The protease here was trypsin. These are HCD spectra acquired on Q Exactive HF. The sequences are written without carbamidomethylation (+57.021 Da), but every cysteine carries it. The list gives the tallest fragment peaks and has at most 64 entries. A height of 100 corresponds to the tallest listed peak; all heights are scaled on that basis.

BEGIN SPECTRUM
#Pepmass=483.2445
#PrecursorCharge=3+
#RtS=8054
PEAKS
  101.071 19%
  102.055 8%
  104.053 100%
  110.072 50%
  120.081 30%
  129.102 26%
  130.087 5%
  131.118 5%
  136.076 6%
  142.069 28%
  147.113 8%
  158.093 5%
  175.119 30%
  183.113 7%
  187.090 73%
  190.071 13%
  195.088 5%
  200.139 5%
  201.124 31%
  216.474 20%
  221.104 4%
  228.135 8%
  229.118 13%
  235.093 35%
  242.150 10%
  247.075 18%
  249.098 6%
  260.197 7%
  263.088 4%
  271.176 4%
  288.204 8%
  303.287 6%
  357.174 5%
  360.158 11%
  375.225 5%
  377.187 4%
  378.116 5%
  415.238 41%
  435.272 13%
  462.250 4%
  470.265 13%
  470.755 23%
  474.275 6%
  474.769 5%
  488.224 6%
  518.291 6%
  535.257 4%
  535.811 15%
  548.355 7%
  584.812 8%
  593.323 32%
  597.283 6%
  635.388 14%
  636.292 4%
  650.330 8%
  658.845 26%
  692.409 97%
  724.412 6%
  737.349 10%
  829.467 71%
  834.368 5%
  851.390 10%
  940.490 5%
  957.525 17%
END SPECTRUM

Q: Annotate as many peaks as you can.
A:
y1 +R 175.119
y2 +L 288.204
y3 +F 435.272
y4 +L 548.355
y5 +S 635.388
y6 +G 692.409
y7 +H 829.467
y7++ 415.238
y8 +Q 957.525
y9++ +L 535.811
y10++ +D 593.323
y11++ +M 658.845
b2 +MM 263.088
b3 +D 378.116
y1-NH3 158.093
y2-NH3 271.176
y8-H2O++ 470.265
y8-NH3++ 470.755
y10-NH3++ 584.812
y11-NH3++ 650.330
a2 235.093
internal SL-H2O 183.113
internal HG 195.088
internal SL 201.124
internal DL 229.118
internal LQ 242.150
internal MD 247.075
internal MDL 360.158
immonium Q 101.071
immonium M 104.053
immonium H 110.072
immonium F 120.081

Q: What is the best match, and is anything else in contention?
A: MMDLQHGSLFLR [99%]

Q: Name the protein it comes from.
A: L-lactate dehydrogenase A chain (LDHA, P00338), residues 62 to 73.